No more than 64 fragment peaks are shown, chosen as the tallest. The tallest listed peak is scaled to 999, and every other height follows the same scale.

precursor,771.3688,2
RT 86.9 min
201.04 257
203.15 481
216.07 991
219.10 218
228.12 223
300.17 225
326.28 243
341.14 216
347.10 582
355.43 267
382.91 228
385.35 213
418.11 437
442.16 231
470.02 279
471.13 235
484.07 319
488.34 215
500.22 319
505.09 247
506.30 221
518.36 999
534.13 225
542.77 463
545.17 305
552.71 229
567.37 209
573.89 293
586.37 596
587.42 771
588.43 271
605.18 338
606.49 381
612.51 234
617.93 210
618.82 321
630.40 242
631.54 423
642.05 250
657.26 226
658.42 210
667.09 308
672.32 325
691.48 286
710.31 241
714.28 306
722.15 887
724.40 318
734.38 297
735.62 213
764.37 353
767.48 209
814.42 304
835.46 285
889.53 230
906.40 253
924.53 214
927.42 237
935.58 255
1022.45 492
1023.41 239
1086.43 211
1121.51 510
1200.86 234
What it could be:
1. SQMASPGFTDVFAAL (0.99)
Modified residues: none
Error: -0.1 ppm
Explained intensity: 19%
Backbone bonds with an ion: 7 of 14
Measured neutral mass: 1540.723 Da
Specificity: one end was not made by the enzyme
Order not shown by the fragments: S1-Q2, P6-D10, F12-A13, A14-L15
Fragment ions: {"203.15": "y2", "216.07": "b2", "347.10": "b3", "418.11": "b4", "505.09": "b5", "1022.45": "b10", "1023.41": "b10 13C", "1121.51": "b11"}

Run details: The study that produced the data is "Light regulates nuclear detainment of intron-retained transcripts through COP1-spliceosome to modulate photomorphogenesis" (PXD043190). Species sampled: Arabidopsis thaliana. Conditions of this sample: genotype: DCS6 overexpression (YFP tag); treatment: immunoprecipitation bait DCS6 (YFP tag). Protease: trypsin. These are HCD spectra acquired on Orbitrap Fusion. MS2 resolution: low (0.5 m/z tolerance).